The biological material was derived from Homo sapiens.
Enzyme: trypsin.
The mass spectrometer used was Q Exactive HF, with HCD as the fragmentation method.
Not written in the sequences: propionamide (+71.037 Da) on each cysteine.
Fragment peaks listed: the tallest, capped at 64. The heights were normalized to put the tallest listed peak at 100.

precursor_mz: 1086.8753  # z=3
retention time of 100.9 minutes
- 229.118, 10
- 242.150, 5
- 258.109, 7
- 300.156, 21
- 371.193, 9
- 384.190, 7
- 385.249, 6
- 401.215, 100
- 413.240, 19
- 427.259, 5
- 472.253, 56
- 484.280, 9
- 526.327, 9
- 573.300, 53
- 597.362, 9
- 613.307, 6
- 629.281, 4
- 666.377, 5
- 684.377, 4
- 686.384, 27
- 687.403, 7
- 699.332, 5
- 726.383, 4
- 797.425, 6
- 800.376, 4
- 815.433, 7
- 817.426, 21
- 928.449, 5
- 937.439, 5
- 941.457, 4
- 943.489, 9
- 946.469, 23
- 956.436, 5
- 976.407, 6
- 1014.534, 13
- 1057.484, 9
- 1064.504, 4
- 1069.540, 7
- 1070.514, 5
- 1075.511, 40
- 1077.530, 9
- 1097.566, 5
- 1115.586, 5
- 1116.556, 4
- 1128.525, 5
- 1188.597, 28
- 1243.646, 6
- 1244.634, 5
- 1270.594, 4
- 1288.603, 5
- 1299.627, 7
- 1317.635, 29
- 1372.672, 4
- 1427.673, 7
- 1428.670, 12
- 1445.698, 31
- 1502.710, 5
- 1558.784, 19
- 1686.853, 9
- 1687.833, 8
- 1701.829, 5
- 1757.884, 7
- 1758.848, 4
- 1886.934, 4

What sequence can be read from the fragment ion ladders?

At charge 3+, a precursor m/z of 1086.8753 gives a neutral mass of 3257.604 Da.

From a start of water plus a proton (19.018), the y ions read from the C-terminal end:
y(n) 401.215: +382.197 = a gap that this step does not resolve
y(n) 472.253: +71.038 = A
y(n) 573.300: +101.047 = T
y(n) 686.384: +113.084 = L/I
y(n) 817.426: +131.042 = M
y(n) 946.469: +129.043 = E
y(n) 1075.511: +129.042 = E
y(n) 1188.597: +113.086 = L/I
y(n) 1317.635: +129.038 = E
y(n) 1445.698: +128.063 = Q
y(n) 1558.784: +113.086 = L/I
y(n) 1686.853: +128.069 = Q
y(n) 1757.884: +71.031 = A
y(n) 1886.934: +129.050 = E
Beyond the last y ion, up to the whole peptide (MH+): 1371.68 = a gap that this step does not resolve

b series, read from the N-terminus, beginning at a proton (1.007):
b2 229.118: +228.111 = a gap, perhaps D + L/I, or E + V, or M + P
b3 300.156: +71.038 = A
b4 413.240: +113.084 = L/I
b5 526.327: +113.087 = L/I
b6 597.362: +71.035 = A
b8 815.433: +218.071 = a gap, perhaps A + M(+15.99), or M + S
b9 943.489: +128.056 = Q
b10 1014.534: +71.045 = A
b11 1115.586: +101.052 = T
b(n) 1243.646: +128.060 = a gap, perhaps Q, or A + G
b(n) 1372.672: +129.026 = E

Reading, N- to C-terminus: [228.111]ALLA[218.071]QAT[128.060]EEAQLQELEEMLTA[382.197] (unresolved stretches are given as masses). I and L are not distinguished.

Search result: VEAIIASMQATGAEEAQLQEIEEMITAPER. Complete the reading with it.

228.111 Da is VE, whose residues add up to 228.111.
218.071 Da is SM, whose residues add up to 218.073.
128.060 Da is GA, whose residues add up to 128.059.
382.197 Da is PER, whose residues add up to 382.196.
The peptide's calculated mass is 3257.580 Da.

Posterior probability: 0.99
Fragment matches:
401.215  y(3)
472.253  y(4)
573.300  y(5)
686.384  y(6)
817.426  y(7)
946.469  y(8)
1075.511  y(9)
1188.597  y(10)
1317.635  y(11)
1445.698  y(12)
1558.784  y(13)
1686.853  y(14)
1757.884  y(15)
1886.934  y(16)
229.118  b(2)
300.156  b(3)
413.240  b(4)
526.327  b(5)
597.362  b(6)
815.433  b(8)
943.489  b(9)
1014.534  b(10)
1115.586  b(11)
1243.646  b(13)
1372.672  b(14)
384.190  y(3)-NH3
1299.627  y(11)-H2O
1428.670  y(12)-NH3
666.377  b(7)-H2O
797.425  b(8)-H2O
1097.566  b(11)-H2O
242.150  internal-QL
258.109  internal-QE
371.193  internal-LQE
427.259  internal-EAII
484.280  internal-LQEI